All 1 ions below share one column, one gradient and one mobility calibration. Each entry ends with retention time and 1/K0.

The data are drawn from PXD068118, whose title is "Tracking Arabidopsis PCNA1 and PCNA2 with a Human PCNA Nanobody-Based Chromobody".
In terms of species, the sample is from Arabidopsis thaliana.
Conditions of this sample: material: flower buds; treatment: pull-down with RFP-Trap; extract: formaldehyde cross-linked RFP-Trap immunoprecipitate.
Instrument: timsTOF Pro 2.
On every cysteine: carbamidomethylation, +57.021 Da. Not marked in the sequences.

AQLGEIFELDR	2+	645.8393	62.2	0.952